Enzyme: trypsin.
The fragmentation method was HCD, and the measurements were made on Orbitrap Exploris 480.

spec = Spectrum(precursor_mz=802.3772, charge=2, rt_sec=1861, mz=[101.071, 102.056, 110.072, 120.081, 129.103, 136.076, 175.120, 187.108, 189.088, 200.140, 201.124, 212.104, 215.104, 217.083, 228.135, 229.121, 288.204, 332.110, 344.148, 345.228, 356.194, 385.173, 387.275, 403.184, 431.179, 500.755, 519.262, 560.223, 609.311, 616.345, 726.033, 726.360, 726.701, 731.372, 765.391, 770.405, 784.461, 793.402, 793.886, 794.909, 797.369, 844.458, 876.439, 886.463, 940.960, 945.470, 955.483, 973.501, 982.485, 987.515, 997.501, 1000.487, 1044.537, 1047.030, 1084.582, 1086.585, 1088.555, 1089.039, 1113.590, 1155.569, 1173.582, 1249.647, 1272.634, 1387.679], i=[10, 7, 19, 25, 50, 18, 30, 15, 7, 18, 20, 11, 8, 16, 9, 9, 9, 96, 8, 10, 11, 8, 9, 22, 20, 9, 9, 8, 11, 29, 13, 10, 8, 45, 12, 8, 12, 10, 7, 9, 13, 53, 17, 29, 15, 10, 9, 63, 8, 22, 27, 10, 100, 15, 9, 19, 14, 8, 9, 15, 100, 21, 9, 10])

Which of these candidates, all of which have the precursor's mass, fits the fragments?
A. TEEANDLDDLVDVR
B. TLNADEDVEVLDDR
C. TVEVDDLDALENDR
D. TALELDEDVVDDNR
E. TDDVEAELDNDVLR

(E)
Matched b and y ions per candidate: 3 for A, 1 for B, 3 for C, 1 for D and 14 for E.

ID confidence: 0.99
Explained peaks: 102.056: imm E, 175.120: y1, 187.108: int DV-CO, 189.088: a2, 201.124: int VE-CO, 215.104: int DV, 217.083: b2, 229.121: int VE, 288.204: y2, 332.110: b3, 344.148: int DVE, 387.275: y3, 403.184: a4, 431.179: b4, 560.223: b5, 616.345: y5, 731.372: y6, 844.458: y7, 955.483: y8-H2O, 973.501: y8, 1044.537: y9, 1155.569: y10-H2O, 1173.582: y10, 1387.679: y12